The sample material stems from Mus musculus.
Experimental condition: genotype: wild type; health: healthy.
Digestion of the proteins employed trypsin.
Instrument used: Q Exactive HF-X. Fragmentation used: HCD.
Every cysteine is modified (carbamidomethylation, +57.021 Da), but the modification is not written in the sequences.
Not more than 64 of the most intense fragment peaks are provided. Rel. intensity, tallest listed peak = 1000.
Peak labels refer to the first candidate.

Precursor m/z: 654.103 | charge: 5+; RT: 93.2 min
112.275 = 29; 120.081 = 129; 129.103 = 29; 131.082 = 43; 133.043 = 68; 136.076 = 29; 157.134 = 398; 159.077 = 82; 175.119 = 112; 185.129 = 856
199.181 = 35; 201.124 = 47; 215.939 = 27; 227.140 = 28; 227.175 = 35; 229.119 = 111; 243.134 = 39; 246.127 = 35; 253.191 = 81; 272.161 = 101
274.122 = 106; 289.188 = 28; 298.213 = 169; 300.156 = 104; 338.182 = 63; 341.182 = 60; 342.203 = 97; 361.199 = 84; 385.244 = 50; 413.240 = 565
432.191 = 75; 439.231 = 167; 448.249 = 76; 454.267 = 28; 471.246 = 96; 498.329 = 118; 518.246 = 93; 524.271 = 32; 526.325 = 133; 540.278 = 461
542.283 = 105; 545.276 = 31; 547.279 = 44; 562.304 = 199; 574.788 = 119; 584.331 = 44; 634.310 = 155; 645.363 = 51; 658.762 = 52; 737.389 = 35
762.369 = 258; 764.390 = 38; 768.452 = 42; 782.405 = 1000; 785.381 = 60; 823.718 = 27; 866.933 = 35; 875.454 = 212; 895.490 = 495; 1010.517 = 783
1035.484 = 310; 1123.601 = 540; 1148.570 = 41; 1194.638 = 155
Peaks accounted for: 737.389 y13(2+) | 866.933 y15(2+) | 658.762 b12(2+) | 129.103 y1-H2O | 120.081 immonium F | 133.043 immonium C(cam) | 136.076 immonium Y
Proposed peptides: {"KASEEDHSNSACFACVLLSHGEEDLIYGK": 0.60}
Neutral mass: 3265.479 Da
Another precursor seems to contribute: LALDIEITTYR/2 at m/z 654.36, with 175.119 y1 | 185.129 b2 | 298.213 b3 | 338.182 y2 | 413.240 b4 | 439.231 y3 | 526.325 b5 | 540.278 y4 | 768.452 b7 | 782.405 y6 | 895.490 y7 | 1010.517 y8 | 1123.601 y9 | 1194.638 y10